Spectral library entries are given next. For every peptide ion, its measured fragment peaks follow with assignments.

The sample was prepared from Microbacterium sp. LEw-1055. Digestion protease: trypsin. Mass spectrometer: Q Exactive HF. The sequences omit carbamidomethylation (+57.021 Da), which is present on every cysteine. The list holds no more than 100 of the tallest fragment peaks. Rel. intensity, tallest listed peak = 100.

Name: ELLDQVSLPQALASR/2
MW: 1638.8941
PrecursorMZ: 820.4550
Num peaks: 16
175.119 10 y1
201.122 8 internal SL
215.139 42 a2
225.124 10 b2-H2O
229.120 12 internal LD
243.134 34 b2
244.093 27 internal DQ
333.187 13 y3
357.177 10 internal LDQ
742.421 91 y7
855.502 28 y8
942.537 100 y9
1041.600 31 y10
1042.591 10
1169.658 9 y11
1284.689 16 y12
Conf.: 99%

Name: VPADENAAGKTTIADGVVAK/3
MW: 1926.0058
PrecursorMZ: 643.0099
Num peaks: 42
141.103 33
147.113 33 y1
158.093 6
169.098 24
169.134 20 a2
175.119 15
186.124 25
187.070 4
197.129 15 b2
199.181 69
200.139 13 y2-H2O
203.104 5
218.151 37 y2
227.175 15
237.122 7
244.092 5 internal ADG
245.077 4
255.147 6
272.171 16
284.123 31 internal PAD
317.217 22 y3
343.164 9 internal ADGV
343.208 16
413.167 12 internal PADE
442.277 5
473.310 19 y5
510.191 6
527.211 6 internal PADEN
543.325 7
588.335 6 y6
598.250 6 internal PADENA
659.374 25 y7
669.288 5
729.391 28
772.454 13 y8
858.425 22
873.496 14 y9
973.457 16
974.555 6 y10
975.550 12
1060.493 100
1173.577 8
Conf.: 99%

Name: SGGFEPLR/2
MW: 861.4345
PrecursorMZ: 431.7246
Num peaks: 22
60.045 42 a1
70.066 23 immonium P
72.081 6
76.533 5
84.045 5 immonium E-H2O
86.097 34 immonium L/I
117.066 35 a2
120.081 100 immonium F
129.102 4
145.061 39 b2
175.120 48 y1
177.102 32
202.081 19 b3
249.123 5
271.174 5 y2-NH3
302.520 6
367.241 5
368.229 17 y3-NH3
385.255 63 y3
496.287 7 y4-H2O
514.296 13 y4
661.367 6 y5
Conf.: 99%

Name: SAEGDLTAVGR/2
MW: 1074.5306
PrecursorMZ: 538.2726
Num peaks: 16
84.045 8 immonium E-H2O
86.097 25 immonium L/I
87.056 7
102.055 25 immonium E
131.082 100 a2
159.076 57 b2
175.119 19 y1
214.041 9
232.141 18 y2
284.089 8
301.059 5
331.208 6 y3
402.247 22 y4
503.292 31 y5
616.379 22 y6
788.429 25 y8
Conf.: 99%